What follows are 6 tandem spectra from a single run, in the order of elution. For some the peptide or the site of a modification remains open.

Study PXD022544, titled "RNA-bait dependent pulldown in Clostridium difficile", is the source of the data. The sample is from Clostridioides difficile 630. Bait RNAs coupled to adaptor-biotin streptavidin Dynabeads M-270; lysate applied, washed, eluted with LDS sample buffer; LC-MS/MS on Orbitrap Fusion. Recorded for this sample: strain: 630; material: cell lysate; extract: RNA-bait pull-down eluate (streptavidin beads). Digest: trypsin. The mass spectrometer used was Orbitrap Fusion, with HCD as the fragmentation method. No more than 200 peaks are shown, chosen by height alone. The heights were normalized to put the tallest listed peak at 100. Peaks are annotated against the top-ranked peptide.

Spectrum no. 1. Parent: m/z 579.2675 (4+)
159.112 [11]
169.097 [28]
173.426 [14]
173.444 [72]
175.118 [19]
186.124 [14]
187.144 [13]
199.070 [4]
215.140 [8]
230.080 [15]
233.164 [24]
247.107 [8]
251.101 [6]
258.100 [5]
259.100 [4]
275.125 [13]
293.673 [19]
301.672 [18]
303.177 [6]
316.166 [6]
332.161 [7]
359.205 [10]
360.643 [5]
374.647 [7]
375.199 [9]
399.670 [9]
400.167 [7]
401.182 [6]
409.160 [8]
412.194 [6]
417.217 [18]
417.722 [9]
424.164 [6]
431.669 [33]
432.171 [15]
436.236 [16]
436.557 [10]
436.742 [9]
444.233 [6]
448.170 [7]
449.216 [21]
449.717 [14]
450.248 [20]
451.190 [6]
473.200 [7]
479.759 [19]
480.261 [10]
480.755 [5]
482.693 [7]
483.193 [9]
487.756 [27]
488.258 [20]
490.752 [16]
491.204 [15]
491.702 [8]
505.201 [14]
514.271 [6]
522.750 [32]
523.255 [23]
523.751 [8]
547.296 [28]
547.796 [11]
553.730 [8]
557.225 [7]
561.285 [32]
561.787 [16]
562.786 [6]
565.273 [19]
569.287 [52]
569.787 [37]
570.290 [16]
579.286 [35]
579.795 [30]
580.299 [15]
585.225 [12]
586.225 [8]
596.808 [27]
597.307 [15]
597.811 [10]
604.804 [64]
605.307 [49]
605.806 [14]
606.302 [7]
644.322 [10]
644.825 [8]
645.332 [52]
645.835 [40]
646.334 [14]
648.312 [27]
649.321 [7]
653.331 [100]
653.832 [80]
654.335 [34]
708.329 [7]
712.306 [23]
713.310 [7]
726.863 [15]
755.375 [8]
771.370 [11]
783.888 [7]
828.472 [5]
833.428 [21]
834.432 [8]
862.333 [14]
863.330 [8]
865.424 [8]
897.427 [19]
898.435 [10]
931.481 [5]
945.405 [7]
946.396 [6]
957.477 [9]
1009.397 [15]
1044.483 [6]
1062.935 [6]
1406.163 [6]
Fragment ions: 175.12 (y1 +R) | 375.20 (y3 +P[+15.9949]S) | 301.67 (y5(2+) +AR) | 444.23 (y8(2+) +VGE) | 487.76 (y9(2+) +S) | 569.29 (y10(2+) +Y) | 604.80 (y11(2+) +A) | 653.33 (y12(2+) +P) | 726.86 (y13(2+) +F) | 783.89 (y14(2+) +N) | 865.42 (y15(2+) +Y) | 448.17 (b3 +YM[+15.9949]H) | 585.23 (b4 +H) | 374.65 (b5(2+) +Y) | 862.33 (b6 +N) | 431.67 (b6(2+)) | 1009.40 (b7 +F) | 505.20 (b7(2+)) | 553.73 (b8(2+) +P) | 514.27 (y4-17) | 771.37 (y7-17) | 957.48 (y9-17) | 644.32 (y12-18(2+)) | 247.11 (b2-64) | 945.41 (b7-64) | 316.17 (internal FPA) | 332.16 (internal PAY) | 432.17 (b6(2+) iso1) | 488.26 (y9(2+) iso1) | 569.79 (y10(2+) iso1) | 570.29 (y10(2+) iso2) | 586.23 (b4 iso1) | 605.31 (y11(2+) iso1) | 605.81 (y11(2+) iso2) | 606.30 (y11(2+) iso3) | 644.83 (y12-18(2+) iso1) | 653.83 (y12(2+) iso1) | 654.34 (y12(2+) iso2) | 863.33 (b6 iso1)
Proposed sequence: YM[+15.9949]HHYNFPAYSVGEARP[+15.9949]SR 60% or YMH[+15.9949]HYNFPAYSVGEARP[+15.9949]SR 5%
The site of the modification is ambiguous.

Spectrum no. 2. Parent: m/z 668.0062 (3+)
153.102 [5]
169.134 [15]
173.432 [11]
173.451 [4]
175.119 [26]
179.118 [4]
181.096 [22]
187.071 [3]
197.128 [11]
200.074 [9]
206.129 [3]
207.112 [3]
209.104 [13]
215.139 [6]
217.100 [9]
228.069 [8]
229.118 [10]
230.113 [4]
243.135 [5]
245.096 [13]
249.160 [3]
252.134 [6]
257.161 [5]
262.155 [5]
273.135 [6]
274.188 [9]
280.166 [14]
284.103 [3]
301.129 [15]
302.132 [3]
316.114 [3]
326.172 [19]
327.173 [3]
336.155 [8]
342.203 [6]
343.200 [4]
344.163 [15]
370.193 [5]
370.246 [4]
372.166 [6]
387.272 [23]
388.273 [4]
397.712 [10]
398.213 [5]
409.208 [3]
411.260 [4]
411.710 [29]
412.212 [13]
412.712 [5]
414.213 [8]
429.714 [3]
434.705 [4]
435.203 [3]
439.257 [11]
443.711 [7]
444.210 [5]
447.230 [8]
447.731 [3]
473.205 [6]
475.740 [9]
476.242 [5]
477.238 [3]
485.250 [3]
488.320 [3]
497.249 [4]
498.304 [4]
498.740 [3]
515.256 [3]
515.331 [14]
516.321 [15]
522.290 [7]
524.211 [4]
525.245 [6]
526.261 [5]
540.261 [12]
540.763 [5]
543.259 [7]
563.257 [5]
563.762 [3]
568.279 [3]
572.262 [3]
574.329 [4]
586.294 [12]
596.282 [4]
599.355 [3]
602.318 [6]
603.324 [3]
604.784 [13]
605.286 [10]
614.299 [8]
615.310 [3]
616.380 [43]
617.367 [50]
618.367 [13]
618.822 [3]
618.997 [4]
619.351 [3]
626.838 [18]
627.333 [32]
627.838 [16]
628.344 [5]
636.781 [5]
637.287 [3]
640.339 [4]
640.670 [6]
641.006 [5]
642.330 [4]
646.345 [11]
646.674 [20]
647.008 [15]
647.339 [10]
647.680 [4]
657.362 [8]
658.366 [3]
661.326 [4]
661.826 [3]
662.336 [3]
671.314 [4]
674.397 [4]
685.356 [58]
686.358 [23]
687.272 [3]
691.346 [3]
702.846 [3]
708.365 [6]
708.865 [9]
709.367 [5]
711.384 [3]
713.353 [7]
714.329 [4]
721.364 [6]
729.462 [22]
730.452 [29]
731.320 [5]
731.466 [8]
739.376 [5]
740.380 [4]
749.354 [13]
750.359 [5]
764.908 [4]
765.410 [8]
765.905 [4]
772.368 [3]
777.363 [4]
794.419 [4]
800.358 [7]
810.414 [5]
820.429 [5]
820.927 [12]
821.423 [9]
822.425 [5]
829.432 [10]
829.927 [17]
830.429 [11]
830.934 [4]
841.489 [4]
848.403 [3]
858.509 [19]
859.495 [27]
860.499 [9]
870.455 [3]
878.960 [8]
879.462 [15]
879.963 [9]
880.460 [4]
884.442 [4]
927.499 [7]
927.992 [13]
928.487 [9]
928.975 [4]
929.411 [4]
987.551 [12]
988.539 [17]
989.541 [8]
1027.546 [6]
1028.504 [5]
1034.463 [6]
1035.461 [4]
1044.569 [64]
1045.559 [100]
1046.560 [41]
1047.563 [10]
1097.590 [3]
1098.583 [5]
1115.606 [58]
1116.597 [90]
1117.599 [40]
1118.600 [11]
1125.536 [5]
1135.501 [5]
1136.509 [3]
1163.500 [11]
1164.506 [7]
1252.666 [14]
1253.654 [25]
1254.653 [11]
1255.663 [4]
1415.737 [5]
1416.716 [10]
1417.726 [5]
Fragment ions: 175.12 (y1 +R) | 274.19 (y2 +V) | 387.27 (y3 +L) | 516.32 (y4 +Q[+0.9840]) | 617.37 (y5 +T) | 730.45 (y6 +I) | 859.50 (y7 +E) | 988.54 (y8 +E) | 1045.56 (y9 +G) | 1116.60 (y10 +A) | 1253.65 (y11 +H) | 627.33 (y11(2+)) | 1416.72 (y12 +Y) | 708.87 (y12(2+)) | 765.41 (y13(2+) +L) | 829.93 (y14(2+) +E) | 879.46 (y15(2+) +V) | 927.99 (y16(2+) +P) | 619.00 (y16(3+)) | 245.10 (b2 +M[+15.9949]P) | 344.16 (b3 +V) | 473.21 (b4 +E) | 586.29 (b5 +L) | 749.35 (b6 +Y) | 443.71 (b7(2+) +H) | 572.26 (b10(2+) +AGE) | 636.78 (b11(2+) +E) | 257.16 (y2-17) | 370.25 (y3-17) | 498.30 (y4-18) | 599.36 (y5-18) | 841.49 (y7-18) | 1027.55 (y9-18) | 1098.58 (y10-18) | 618.82 (y11-17(2+)) | 820.93 (y14-18(2+)) | 870.46 (y15-18(2+)) | 181.10 (b2-64) | 280.17 (b3-64) | 409.21 (b4-64) | 568.28 (b5-18) | 685.36 (b6-64) | 822.43 (b7-64) | 434.71 (b7-18(2+)) | 498.74 (b9-18(2+)) | 563.26 (b10-18(2+)) | 217.10 (a2) | 721.36 (a6) | 646.67 (precursor-64(3+)) | 169.13 (internal PV-28) | 187.07 (internal GE) | 197.13 (internal PV) | 209.10 (internal HA) | 215.14 (internal IT) | 229.12 (internal VE) | 243.14 (internal EL) | 273.14 (internal YH-28) | 301.13 (internal YH) | 316.11 (internal GEE) | 326.17 (internal PVE) | 342.20 (internal VEL) | 372.17 (internal YHA) | 414.21 (internal LYH) | 439.26 (internal PVEL) | 485.25 (internal LYHA) | 543.26 (internal ELYH) | 602.32 (internal PVELY) | 302.13 (internal YH iso1) | 327.17 (internal PVE iso1) | 388.27 (y3 iso1) | 435.20 (b7-18(2+) iso1) | 444.21 (b7(2+) iso1) | 563.76 (b10-18(2+) iso1) | 603.32 (internal PVELY iso1) | 618.37 (y5 iso1) | 627.84 (y11(2+) iso1) | 628.34 (y11(2+) iso2) | 637.29 (b11(2+) iso1) | 647.01 (precursor-64(3+) iso1) | 647.34 (precursor-64(3+) iso2) | 686.36 (b6-64 iso1) | 709.37 (y12(2+) iso1) | 750.36 (b6 iso1) | 765.91 (y13(2+) iso1) | 821.42 (y14-18(2+) iso1) | 830.43 (y14(2+) iso1) | 830.93 (y14(2+) iso2) | 860.50 (y7 iso1) | 879.96 (y15(2+) iso1) | 880.46 (y15(2+) iso2) | 928.49 (y16(2+) iso1) | 989.54 (y8 iso1) | 1046.56 (y9 iso1) | 1047.56 (y9 iso2) | 1117.60 (y10 iso1) | 1118.60 (y10 iso2) | 1254.65 (y11 iso1) | 1255.66 (y11 iso2) | 1417.73 (y12 iso1)
Proposed sequence: M[+15.9949]PVELYHAGEEITQ[+0.9840]LVR 90%

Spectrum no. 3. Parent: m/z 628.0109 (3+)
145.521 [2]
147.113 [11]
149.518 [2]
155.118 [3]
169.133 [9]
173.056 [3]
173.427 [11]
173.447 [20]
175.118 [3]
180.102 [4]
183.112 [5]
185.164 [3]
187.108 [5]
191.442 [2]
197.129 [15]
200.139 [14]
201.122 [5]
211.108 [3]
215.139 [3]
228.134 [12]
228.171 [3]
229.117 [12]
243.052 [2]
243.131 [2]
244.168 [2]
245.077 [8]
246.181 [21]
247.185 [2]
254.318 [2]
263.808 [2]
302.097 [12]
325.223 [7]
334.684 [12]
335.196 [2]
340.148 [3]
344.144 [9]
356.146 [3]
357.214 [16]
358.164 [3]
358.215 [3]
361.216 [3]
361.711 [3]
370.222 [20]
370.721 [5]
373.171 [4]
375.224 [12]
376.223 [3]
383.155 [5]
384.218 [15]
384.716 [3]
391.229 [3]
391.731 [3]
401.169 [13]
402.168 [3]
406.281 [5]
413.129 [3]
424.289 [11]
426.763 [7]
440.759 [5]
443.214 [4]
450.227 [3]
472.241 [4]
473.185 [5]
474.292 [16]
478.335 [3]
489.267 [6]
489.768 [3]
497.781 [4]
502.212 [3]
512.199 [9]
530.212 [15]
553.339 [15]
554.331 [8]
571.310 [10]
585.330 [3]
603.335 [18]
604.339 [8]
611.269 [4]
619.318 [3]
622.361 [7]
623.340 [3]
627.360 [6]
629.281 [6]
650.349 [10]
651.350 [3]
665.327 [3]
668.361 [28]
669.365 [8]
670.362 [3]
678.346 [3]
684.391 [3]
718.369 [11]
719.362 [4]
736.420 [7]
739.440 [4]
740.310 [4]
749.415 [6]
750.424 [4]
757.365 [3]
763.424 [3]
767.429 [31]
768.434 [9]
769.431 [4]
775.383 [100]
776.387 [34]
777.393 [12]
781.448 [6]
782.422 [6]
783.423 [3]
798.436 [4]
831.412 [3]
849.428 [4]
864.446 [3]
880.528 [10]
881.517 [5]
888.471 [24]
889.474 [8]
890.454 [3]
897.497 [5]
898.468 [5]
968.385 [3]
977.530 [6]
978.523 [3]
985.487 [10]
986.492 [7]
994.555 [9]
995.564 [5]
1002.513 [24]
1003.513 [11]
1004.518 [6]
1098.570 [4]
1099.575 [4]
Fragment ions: 147.11 (y1 +K) | 246.18 (y2 +V) | 375.22 (y3 +E) | 474.29 (y4 +V) | 603.34 (y5 +E) | 718.37 (y6 +D) | 775.38 (y7 +G) | 888.47 (y8 +I) | 1002.51 (y9 +N) | 197.13 (b2 +[+26.0157]-VA) | 325.22 (b3 +K) | 424.29 (b4 +V) | 553.34 (b5 +E) | 668.36 (b6 +D) | 334.68 (b6(2+)) | 767.43 (b7 +V) | 384.22 (b7(2+)) | 440.76 (b8(2+) +L) | 994.56 (b9 +N) | 497.78 (b9(2+)) | 228.17 (y2-18) | 357.21 (y3-18) | 585.33 (y5-18) | 757.37 (y7-18) | 985.49 (y9-17) | 1098.57 (y10-17) | 406.28 (b4-18) | 650.35 (b6-18) | 749.42 (b7-18) | 977.53 (b9-17) | 489.27 (b9-17(2+)) | 169.13 (a2) | 173.06 (internal GD) | 200.14 (internal AK) | 201.12 (internal VE-28) | 211.11 (internal VE-18) | 228.13 (internal LN) | 229.12 (internal VE) | 245.08 (internal ED) | 302.10 (internal GDE) | 344.14 (internal VED) | 401.17 (internal GDEV) | 443.21 (internal VEDV) | 472.24 (internal KVED) | 473.19 (internal DEVE) | 247.19 (y2 iso1) | 358.22 (y3-18 iso1) | 384.72 (b7(2+) iso1) | 402.17 (internal GDEV iso1) | 489.77 (b9-17(2+) iso1) | 604.34 (y5 iso1) | 651.35 (b6-18 iso1) | 669.37 (b6 iso1) | 750.42 (b7-18 iso1) | 768.43 (b7 iso1) | 769.43 (b7 iso2) | 776.39 (y7 iso1) | 777.39 (y7 iso2) | 889.47 (y8 iso1) | 986.49 (y9-17 iso1) | 995.56 (b9 iso1) | 1003.51 (y9 iso1) | 1004.52 (y9 iso2) | 1099.58 (y10-17 iso1)
Proposed sequence: [+26.0157]-VAKVEDVLNIGDEVEVK 70%

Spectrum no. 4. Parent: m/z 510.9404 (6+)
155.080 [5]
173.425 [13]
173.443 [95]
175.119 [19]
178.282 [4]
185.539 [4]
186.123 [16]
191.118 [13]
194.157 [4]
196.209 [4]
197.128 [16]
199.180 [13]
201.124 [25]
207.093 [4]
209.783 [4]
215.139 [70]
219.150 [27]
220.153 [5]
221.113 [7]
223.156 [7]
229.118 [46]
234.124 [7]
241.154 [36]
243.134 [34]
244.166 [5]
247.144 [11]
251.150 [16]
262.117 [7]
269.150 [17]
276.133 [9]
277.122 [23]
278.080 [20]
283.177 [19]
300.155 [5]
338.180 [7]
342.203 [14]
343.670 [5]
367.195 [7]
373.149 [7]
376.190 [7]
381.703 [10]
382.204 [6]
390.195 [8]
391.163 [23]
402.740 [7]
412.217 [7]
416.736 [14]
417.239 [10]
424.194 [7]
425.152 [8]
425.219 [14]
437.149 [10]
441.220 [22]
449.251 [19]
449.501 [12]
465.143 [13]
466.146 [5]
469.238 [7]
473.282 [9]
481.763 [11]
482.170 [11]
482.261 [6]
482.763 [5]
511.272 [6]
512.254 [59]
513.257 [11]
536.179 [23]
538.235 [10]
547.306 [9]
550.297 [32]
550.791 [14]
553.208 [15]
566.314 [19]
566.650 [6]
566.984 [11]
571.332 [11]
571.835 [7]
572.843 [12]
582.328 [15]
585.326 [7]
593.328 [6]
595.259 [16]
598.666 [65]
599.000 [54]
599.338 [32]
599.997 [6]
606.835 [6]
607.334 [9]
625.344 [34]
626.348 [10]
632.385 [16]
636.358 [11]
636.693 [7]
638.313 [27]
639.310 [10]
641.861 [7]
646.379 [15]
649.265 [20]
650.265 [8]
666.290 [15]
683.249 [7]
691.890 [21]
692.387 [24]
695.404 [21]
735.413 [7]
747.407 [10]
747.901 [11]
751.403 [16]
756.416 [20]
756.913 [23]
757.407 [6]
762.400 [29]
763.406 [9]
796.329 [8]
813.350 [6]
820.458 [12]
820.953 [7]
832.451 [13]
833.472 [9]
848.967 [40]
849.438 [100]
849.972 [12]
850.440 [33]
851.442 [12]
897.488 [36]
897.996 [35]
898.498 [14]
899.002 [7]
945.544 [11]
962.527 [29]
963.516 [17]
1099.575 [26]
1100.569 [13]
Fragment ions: 175.12 (y1 +R) | 441.22 (y3 +HE) | 221.11 (y3(2+)) | 625.34 (y5 +IA) | 762.40 (y6 +H) | 381.70 (y6(2+)) | 849.44 (y7 +S) | 425.22 (y7(2+)) | 962.53 (y8 +I) | 481.76 (y8(2+)) | 1099.58 (y9 +H) | 550.30 (y9(2+)) | 367.20 (y9(3+)) | 606.84 (y10(2+) +L) | 691.89 (y12(2+) +GL) | 756.42 (y13(2+) +E) | 820.46 (y14(2+) +K) | 547.31 (y14(3+)) | 848.97 (y15(2+) +G) | 566.31 (y15(3+)) | 897.49 (y16(2+) +P) | 598.67 (y16(3+)) | 636.36 (y17(3+) +L) | 277.12 (b2 +IM[+31.9898]) | 391.16 (b3 +N) | 538.24 (b4 +F) | 595.26 (b5 +G) | 666.29 (b6 +A) | 813.35 (b7 +F) | 424.19 (y3-17) | 607.33 (y5-18) | 747.41 (y13-18(2+)) | 747.90 (y13-17(2+)) | 373.15 (b3-18) | 649.27 (b6-17) | 796.33 (b7-17) | 155.08 (internal PG) | 186.12 (internal GK) | 201.12 (internal IS) | 215.14 (internal EI-28) | 219.15 (internal FV-28) | 223.16 (internal LH-28) | 229.12 (internal VE) | 234.12 (internal NF-28) | 243.13 (internal EI) | 247.14 (internal FV) | 251.15 (internal LH) | 262.12 (internal NF) | 276.13 (internal FGA) | 278.08 (internal M[+31.9898]N) | 283.18 (internal PGK) | 300.16 (internal EGL) | 338.18 (internal HIS) | 342.20 (internal VEI) | 376.19 (internal FVE) | 412.22 (internal PGKE) | 425.15 (internal M[+31.9898]NF) | 469.24 (internal PGKEG) | 482.17 (internal M[+31.9898]NFG) | 582.33 (internal PGKEGL) | 220.15 (internal FV-28 iso1) | 382.20 (y6(2+) iso1) | 482.26 (y8(2+) iso1) | 482.76 (y8(2+) iso2) | 566.65 (y15(3+) iso1) | 566.98 (y15(3+) iso2) | 599.00 (y16(3+) iso1) | 599.34 (y16(3+) iso2) | 626.35 (y5 iso1) | 636.69 (y17(3+) iso1) | 650.27 (b6-17 iso1) | 692.39 (y12(2+) iso1) | 756.91 (y13(2+) iso1) | 763.41 (y6 iso1) | 820.95 (y14(2+) iso1) | 850.44 (y7 iso1) | 851.44 (y7 iso2) | 898.00 (y16(2+) iso1) | 898.50 (y16(2+) iso2) | 899.00 (y16(2+) iso3) | 1100.57 (y9 iso1)
Proposed sequence: IM[+31.9898]NFGAFVEILPGKEGLLHISHIAHER 90%

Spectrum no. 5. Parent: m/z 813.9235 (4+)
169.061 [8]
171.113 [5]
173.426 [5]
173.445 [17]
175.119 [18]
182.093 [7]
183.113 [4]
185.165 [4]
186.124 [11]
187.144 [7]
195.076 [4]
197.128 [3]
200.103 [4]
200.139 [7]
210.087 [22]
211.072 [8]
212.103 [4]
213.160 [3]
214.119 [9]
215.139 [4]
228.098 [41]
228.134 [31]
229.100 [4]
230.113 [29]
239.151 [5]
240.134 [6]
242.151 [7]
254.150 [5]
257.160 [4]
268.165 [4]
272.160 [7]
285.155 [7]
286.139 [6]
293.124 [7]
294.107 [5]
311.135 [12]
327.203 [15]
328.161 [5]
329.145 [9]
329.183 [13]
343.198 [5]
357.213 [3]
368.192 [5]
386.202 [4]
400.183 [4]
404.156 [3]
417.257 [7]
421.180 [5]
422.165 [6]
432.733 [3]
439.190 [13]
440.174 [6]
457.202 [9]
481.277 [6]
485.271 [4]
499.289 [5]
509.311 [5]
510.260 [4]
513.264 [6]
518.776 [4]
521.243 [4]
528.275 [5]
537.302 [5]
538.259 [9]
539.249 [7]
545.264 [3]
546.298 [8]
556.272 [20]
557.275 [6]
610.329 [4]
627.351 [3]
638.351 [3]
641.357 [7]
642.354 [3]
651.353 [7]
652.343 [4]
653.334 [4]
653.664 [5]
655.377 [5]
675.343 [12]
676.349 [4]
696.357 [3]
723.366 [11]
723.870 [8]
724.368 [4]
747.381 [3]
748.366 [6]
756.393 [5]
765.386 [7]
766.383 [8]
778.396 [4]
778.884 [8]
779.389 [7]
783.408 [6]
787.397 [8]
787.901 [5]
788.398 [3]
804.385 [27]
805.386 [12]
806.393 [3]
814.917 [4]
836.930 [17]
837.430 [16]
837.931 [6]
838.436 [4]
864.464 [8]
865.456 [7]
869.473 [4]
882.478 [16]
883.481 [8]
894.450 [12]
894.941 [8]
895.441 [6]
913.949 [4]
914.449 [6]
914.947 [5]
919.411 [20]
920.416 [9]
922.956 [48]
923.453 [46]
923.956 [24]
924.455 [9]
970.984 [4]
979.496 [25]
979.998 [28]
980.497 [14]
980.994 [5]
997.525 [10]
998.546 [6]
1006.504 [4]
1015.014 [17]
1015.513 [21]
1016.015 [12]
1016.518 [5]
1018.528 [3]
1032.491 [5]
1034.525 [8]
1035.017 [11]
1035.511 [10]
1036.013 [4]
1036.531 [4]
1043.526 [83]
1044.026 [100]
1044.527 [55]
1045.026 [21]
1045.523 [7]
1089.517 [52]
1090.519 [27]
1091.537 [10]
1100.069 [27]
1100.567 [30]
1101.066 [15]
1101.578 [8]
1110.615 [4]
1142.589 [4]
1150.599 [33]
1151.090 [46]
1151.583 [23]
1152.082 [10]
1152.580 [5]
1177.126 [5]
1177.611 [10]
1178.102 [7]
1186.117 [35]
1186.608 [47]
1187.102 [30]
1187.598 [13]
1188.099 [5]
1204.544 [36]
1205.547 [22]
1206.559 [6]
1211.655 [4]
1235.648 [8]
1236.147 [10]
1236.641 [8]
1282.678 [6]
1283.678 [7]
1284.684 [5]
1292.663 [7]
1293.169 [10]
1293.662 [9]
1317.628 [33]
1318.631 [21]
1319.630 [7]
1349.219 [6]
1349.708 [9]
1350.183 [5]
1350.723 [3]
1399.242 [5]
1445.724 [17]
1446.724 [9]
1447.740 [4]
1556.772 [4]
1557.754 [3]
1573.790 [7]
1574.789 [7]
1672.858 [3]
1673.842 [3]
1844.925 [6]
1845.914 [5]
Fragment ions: none
Proposed sequence: none found

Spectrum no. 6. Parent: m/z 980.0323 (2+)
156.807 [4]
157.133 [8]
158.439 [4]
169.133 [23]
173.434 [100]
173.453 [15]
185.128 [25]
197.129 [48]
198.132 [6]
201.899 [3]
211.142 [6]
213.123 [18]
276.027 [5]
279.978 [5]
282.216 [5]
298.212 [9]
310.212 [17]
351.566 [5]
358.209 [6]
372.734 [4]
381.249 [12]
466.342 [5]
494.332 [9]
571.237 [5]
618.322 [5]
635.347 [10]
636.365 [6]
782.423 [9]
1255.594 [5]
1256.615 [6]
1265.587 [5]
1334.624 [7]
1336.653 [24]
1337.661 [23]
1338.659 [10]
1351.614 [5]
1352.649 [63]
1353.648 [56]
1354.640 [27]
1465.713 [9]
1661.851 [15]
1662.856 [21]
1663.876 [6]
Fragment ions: 635.35 (y5) | 782.42 (y6 +F) | 1255.59 (y10) | 1352.65 (y11 +P) | 1465.71 (y12 +I) | 1661.85 (y14 +PV) | 185.13 (b2 +AL) | 298.21 (b3 +L) | 494.33 (b5 +PV) | 618.32 (y5-17) | 1334.62 (y11-18) | 157.13 (a2) | 310.21 (internal LPV) | 571.24 (internal PSQEE) | 1353.65 (y11 iso1) | 1354.64 (y11 iso2) | 1662.86 (y14 iso1)
Proposed sequence: ALLPVIPSQEEFP[+15.9949]YAIR 35%